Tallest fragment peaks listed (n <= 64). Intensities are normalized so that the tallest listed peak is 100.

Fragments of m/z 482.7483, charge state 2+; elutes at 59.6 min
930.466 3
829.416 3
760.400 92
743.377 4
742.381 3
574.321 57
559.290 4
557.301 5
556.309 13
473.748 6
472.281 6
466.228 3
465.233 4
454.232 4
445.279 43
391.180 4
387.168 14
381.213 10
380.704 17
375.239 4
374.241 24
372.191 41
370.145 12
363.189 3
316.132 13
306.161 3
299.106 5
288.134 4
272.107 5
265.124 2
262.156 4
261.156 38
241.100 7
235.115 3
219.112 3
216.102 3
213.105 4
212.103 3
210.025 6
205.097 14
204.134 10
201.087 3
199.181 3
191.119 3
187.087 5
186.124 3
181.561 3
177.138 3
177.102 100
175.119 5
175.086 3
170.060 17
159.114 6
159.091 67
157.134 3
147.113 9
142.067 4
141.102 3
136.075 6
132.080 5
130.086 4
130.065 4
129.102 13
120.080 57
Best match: GFWEALGGK
Confidence: secure
Competing matches: n/a
Mods: none; Intensity explained: 79%; Backbone bonds with an ion: 7 of 8; Source protein: Gelsolin (GSN, P06396); Protein positions: 640-648; Organism: Homo sapiens; Neutral mass: 963.482 Da; Order not shown by the fragments: G1-F2
Fragment assignments:
930.466 3 = ?
829.416 3 = ?
760.400 92 = y7
743.377 4 = y7-NH3
742.381 3 = ?
574.321 57 = y6
559.290 4 = ?
557.301 5 = ?
556.309 13 = y6-H2O
473.748 6 = precursor-H2O++
472.281 6 = ?
466.228 3 = ?
465.233 4 = ?
454.232 4 = ?
445.279 43 = y5
391.180 4 = b3
387.168 14 = WEA internal
381.213 10 = ?
380.704 17 = y7++
375.239 4 = ?
374.241 24 = y4
372.191 41 = y7-NH3++
370.145 12 = ?
363.189 3 = ?
316.132 13 = WE internal
306.161 3 = ?
299.106 5 = ?
288.134 4 = WE-CO internal
272.107 5 = ?
265.124 2 = ?
262.156 4 = ?
261.156 38 = y3
241.100 7 = ?
235.115 3 = ?
219.112 3 = ?
216.102 3 = ?
213.105 4 = ?
212.103 3 = ?
210.025 6 = ?
205.097 14 = b2
204.134 10 = y2
201.087 3 = EA internal
199.181 3 = ?
191.119 3 = ?
187.087 5 = b2-H2O
186.124 3 = y2-H2O
181.561 3 = ?
177.138 3 = ?
177.102 100 = a2
175.119 5 = ?
175.086 3 = ?
170.060 17 = ?
159.114 6 = ?
159.091 67 = imm W
157.134 3 = ?
147.113 9 = y1
142.067 4 = ?
141.102 3 = ?
136.075 6 = ?
132.080 5 = ?
130.086 4 = y1-NH3
130.065 4 = ?
129.102 13 = y1-H2O
120.080 57 = imm F

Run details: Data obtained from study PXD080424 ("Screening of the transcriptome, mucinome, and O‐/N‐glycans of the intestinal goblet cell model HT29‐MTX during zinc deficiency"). Sample source (organism): Homo sapiens. Protease used: trypsin. MS/MS on Orbitrap Eclipse, fragmentation by HCD.